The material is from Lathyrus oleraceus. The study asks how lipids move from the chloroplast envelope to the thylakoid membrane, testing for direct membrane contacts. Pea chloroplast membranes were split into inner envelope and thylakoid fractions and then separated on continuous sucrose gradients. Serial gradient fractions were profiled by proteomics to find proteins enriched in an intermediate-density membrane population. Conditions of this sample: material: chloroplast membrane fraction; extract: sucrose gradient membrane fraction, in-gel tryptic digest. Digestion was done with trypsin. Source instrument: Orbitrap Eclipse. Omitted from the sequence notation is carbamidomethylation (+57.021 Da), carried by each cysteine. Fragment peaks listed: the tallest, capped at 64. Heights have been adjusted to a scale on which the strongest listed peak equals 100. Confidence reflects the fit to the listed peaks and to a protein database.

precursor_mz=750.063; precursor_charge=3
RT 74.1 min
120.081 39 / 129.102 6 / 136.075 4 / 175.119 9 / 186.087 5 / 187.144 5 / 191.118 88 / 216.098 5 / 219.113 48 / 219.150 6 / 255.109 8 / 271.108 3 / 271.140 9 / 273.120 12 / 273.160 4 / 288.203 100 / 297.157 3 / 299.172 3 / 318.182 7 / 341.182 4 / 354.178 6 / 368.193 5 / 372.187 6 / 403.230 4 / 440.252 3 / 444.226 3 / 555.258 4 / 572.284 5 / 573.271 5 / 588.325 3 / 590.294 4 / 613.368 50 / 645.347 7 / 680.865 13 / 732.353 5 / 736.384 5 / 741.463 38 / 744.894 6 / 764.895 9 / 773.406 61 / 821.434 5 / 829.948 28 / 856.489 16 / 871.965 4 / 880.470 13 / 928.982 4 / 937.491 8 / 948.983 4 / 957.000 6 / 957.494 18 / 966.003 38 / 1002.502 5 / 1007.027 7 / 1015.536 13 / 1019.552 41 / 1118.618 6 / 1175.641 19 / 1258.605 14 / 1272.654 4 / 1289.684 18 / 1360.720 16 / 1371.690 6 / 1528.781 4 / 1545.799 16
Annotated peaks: y1 at 175.119 | y2 at 288.203 | y3 at 403.230 | y5 at 613.368 | y6 at 741.463 | y7 at 856.489 | y8 at 1019.552 | y9 at 1118.618 | y10 at 1175.641 | y10++ at 588.325 | y11 at 1289.684 | y11++ at 645.347 | y12 at 1360.720 | y12++ at 680.865 | y13++ at 744.894 | y14 at 1545.799 | y14++ at 773.406 | y15++ at 829.948 | y16++ at 880.470 | y17++ at 937.491 | y18++ at 966.003 | y19++ at 1015.536 | b2 at 219.113 | b3 at 318.182 | b6 at 590.294 | y11-NH3 at 1272.654 | y13-NH3++ at 736.384 | y14-NH3 at 1528.781 | y14-NH3++ at 764.895 | y15-NH3++ at 821.434 | y16-NH3++ at 871.965 | y17-NH3++ at 928.982 | y18-H2O++ at 957.000 | y18-NH3++ at 957.494 | y19-NH3++ at 1007.027 | b6-H2O at 572.284 | b6-NH3 at 573.271 | a2 at 191.118 | int. GQ at 186.087 | int. NT at 216.098 | int. GNT-H2O at 255.109 | int. VGN at 271.140 | int. GNT at 273.120 | int. IGQ at 299.172 | int. DKP at 341.182 | int. VGNT at 372.187 | immonium F at 120.081 | immonium Y at 136.075
Matches:
- AFVGNTIGQANGVYDKPLDLR, 99%
Mods: none
Chemical formula: C100H158N28O31
Matched intensity: 91%
Backbone bonds with an ion: 18 of 20
Source protein: Thylakoid lumenal 17.4 kDa protein (KIW84_052352, A0A9D4WPU8)
Protein positions: 100-120
Observed mass: 2247.167 Da
Stretches of unproven order: A1-F2, P17-L18